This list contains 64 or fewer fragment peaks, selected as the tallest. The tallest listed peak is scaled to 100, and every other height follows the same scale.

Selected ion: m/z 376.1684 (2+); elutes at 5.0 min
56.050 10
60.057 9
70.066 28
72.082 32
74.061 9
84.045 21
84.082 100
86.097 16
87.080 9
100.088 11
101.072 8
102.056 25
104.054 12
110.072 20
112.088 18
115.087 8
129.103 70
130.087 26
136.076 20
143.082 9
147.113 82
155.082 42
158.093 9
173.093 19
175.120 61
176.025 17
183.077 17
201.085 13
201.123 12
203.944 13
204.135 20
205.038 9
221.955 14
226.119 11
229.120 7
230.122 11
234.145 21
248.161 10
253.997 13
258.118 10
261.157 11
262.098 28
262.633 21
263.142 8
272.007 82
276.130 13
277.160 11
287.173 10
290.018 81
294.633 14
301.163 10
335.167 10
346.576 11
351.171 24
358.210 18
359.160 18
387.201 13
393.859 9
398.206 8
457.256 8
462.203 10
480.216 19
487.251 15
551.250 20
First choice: EAAEM(+15.99)GK
How sure: very high
Close rivals: n/a
Chemical formula: C29H50N8O13S; Calculated mass: 750.3218 Da; Error: +0.6 ppm
Labelled peaks: imm. E-H2O (84.05); imm. K-NH3 (84.08); a1 (102.06); imm. M (104.05); y1-H2O (129.10); y1-NH3 (130.09); y1 (147.11); a2 (173.09); b2-H2O (183.08); b2 (201.09); y2 (204.14); y5(2+) (276.13); y3-CH4SO (287.17); y3 (351.17); y4-H2O (462.20); y4 (480.22); y5-CH4SO (487.25); y5 (551.25)

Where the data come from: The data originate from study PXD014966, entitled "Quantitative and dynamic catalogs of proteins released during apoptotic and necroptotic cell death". In terms of species, the sample is from Homo sapiens. Experimental condition: time: 7 h; method: label-free. Peptides were generated by digestion with trypsin. Fragmentation was carried out by HCD.